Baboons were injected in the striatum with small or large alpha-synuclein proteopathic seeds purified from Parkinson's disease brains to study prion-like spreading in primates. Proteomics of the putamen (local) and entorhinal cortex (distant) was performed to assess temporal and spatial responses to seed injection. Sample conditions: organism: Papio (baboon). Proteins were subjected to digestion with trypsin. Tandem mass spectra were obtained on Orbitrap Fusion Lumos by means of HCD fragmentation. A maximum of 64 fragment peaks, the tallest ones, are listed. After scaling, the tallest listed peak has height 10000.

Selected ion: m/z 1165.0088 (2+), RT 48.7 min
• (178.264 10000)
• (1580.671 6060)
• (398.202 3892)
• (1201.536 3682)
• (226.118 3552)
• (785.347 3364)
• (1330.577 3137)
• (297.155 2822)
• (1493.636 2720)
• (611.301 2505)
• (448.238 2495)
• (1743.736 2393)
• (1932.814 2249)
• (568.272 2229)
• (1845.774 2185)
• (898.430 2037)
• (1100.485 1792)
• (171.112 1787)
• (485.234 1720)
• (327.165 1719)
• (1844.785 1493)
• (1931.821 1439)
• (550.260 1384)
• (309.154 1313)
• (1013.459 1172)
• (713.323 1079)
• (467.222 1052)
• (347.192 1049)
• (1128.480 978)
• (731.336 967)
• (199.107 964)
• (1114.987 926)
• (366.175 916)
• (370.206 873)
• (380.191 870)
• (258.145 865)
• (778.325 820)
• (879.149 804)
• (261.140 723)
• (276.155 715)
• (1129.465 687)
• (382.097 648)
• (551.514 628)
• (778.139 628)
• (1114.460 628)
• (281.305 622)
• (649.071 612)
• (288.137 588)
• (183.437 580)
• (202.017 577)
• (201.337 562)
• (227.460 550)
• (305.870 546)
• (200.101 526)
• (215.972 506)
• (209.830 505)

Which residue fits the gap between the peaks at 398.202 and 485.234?
With a residue mass of 87.032, serine (S) matches the gap of 87.032.

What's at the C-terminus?
K = lysine.

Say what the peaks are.
y2 at 276.155, y3 at 347.192, y4 at 448.238, y5 at 611.301, y6 at 785.347, y7 at 898.430, y8 at 1013.459, y9 at 1100.485, y10 at 1201.536, y11 at 1330.577, y12 at 1493.636, y13 at 1580.671, y14 at 1743.736, y15 at 1844.785, y16 at 1931.821, b2 at 199.107, b3 at 327.165, b4 at 398.202, b5 at 485.234, b10 at 1128.480, y2-H2O at 258.145, b3-H2O at 309.154, b4-H2O at 380.191, b5-H2O at 467.222, b6-H2O at 568.272, b7-H2O at 731.336, a2 at 171.112, a4 at 370.206, internal-QA at 200.101, internal-PQ at 226.118, internal-LC(pam) at 288.137, internal-PQA at 297.155, y15 isotope at 1845.774, y16 isotope at 1932.814

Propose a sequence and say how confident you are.
TPQASTYSYETSDLC(pam)YTAEK
Reliability: 0.90

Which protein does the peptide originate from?
Microtubule associated protein 1B (MAP1B, A0A096NBM8, Papio anubis), residues 2167 to 2186.

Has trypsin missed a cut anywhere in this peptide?
Zero.